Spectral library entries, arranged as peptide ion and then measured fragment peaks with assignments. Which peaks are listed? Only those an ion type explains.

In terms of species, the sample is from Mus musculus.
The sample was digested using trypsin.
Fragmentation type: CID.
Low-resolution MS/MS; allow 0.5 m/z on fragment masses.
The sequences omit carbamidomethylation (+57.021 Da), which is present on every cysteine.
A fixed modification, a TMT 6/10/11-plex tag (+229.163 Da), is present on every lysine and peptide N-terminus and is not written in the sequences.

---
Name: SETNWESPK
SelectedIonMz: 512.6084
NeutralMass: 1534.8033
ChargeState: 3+
m_z: [237.10,280.64,345.23,376.13,424.07,473.19,474.20,488.74,506.56,532.19,560.13,561.19,661.07,662.06,689.15,689.99,847.17,976.25,977.19,1063.29]
rel_int: [13,13,2,6,8,28,5,50,100,44,23,3,4,2,4,1,4,5,2,7]
ion: ["y2(2+)","y3(2+)","y4(2+)","y1","b5(2+)","y2","y2 iso1","b6(2+)","parent-18(3+)","b7(2+)","y3","y3 iso1","b4","b4 iso1","y4","y4 iso1","b5","b6","b6 iso1","b7"]
Certainty: 0.99

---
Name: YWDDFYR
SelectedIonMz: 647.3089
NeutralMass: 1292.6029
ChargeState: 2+
m_z: [393.21,485.18,486.02,551.15,600.14,637.98,694.18,695.09,715.19,809.20,810.28,901.17,956.26]
rel_int: [14,95,11,7,79,100,75,9,14,97,18,15,25]
ion: ["b1","y3","y3 iso1","a2","y4","parent-18(2+)","b3","b3 iso1","y5","b4","b4 iso1","y6","b5"]
Certainty: 0.98

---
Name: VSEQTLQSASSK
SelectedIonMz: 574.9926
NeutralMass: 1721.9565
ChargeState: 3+
m_z: [376.20,377.12,418.81,435.22,444.27,463.27,464.31,508.26,542.87,550.24,551.56,568.93,578.41,587.29,621.43,622.45,630.78,665.31,674.25,690.26,774.31,775.27]
rel_int: [52,5,5,18,21,26,3,10,33,48,26,100,19,24,14,3,49,66,28,2,6,2]
ion: ["y1","y1 iso1","y6(2+)","b6-18(2+)","b6(2+)","y2","y2 iso1","b7(2+)","b8-18(2+)","y3","b8(2+)","parent-18(3+)","b9-18(2+)","b9(2+)","y4","y4 iso1","b10(2+)","b11-18(2+)","b11(2+)","y5-18","b5","b5 iso1"]
Certainty: 0.99